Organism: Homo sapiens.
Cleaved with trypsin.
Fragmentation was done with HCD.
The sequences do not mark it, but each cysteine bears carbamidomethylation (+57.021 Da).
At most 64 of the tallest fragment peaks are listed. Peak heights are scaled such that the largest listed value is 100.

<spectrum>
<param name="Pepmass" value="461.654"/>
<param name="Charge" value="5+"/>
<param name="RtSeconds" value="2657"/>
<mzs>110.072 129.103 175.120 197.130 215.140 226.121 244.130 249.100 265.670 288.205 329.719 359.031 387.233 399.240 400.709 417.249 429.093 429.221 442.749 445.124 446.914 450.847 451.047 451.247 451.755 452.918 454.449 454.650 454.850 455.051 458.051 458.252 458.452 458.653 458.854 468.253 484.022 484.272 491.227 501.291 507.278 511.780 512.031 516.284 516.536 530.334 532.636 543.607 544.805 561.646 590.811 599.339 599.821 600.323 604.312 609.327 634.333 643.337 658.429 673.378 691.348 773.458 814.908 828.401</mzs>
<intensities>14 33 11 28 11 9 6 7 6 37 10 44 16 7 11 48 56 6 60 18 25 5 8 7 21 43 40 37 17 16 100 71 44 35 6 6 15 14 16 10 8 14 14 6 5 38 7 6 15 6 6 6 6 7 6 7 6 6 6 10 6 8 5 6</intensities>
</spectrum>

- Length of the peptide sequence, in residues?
  Number of residues: 19.

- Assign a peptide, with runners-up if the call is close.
  ELEHLSHIKESVEDKLELR 0.99

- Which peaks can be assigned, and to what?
  175.120 y1 | 288.205 y2 | 417.249 y3 | 530.334 y4 | 265.670 y4++ | 658.429 y5 | 329.719 y5++ | 773.458 y6 | 387.233 y6++ | 451.755 y7++ | 501.291 y8++ | 544.805 y9++ | 609.327 y10++ | 673.378 y11++ | 532.636 y13+++ | 561.646 y14+++ | 599.339 y15+++ | 468.253 b12+++ | 399.240 y3-H2O | 442.749 y7-H2O++ | 600.323 y10-H2O++ | 491.227 b4-H2O | 604.312 b5-H2O | 691.348 b6-H2O | 828.401 b7-H2O | 599.821 b10-H2O++ | 643.337 b11-H2O++ | 814.908 b14-H2O++ | 215.140 a2 | 458.051 p-H2O^5 | 458.252 p-NH3^5 | 244.130 internal DK | 110.072 immonium H | 458.452 p-NH3^5 iso1 | 458.653 p-NH3^5 iso2 | 458.854 p-NH3^5 iso3

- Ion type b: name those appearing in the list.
  b12.

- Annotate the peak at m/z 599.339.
  The identity of the m/z 599.339 peak is y15+++: the last 15 residues (LSHIKESVEDKLELR), charge 3+.

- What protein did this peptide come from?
  THO complex subunit 7 (THOC7, Q6I9Y2), residues 145 to 163.

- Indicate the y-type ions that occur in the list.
  y1, y2, y3, y4, y5, y6, y7, y8, y9, y10, y11, y13, y14 and y15.